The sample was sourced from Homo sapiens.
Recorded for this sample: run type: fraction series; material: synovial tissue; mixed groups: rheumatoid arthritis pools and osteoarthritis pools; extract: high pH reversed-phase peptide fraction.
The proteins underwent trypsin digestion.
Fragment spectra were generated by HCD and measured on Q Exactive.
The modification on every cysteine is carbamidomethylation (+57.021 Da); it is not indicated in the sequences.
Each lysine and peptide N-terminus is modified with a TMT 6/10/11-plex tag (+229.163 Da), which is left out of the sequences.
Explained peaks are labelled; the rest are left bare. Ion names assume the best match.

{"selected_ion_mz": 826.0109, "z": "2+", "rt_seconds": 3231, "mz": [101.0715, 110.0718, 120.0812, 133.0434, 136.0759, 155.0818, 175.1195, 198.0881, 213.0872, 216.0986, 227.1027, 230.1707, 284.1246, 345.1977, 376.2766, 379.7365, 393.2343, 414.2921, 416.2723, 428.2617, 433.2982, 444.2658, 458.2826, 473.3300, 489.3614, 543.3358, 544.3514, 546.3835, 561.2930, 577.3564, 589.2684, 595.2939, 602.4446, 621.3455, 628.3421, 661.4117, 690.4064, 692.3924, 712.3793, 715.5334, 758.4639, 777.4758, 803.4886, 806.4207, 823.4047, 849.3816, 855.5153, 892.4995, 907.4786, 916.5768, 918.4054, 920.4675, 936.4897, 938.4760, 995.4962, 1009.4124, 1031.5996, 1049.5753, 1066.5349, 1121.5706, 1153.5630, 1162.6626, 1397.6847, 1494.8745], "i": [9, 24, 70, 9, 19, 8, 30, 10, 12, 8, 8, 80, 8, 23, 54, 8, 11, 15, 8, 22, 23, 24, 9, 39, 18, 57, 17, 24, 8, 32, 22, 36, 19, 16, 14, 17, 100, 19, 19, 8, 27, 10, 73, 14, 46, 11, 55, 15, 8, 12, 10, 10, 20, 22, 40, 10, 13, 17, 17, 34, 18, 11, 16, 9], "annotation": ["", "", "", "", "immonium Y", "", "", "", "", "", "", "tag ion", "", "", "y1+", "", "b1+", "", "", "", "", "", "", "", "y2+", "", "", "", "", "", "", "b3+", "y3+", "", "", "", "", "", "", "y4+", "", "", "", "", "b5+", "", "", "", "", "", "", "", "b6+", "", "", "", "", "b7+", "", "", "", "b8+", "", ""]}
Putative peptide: YSDIDIILLK, confident, 99%
PTMs: only the fixed ones
Theoretical neutral mass: 1650.0010 Da
Precursor error: +3.8 ppm
Intensity explained: 23%
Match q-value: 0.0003
Source protein: Transportin-1 (TNPO1, Q92973)
Position in protein: 318-327
Taxon: Homo sapiens
Observed mass: 1650.007 Da
Stretches of unproven order: S2-D3, I4-D5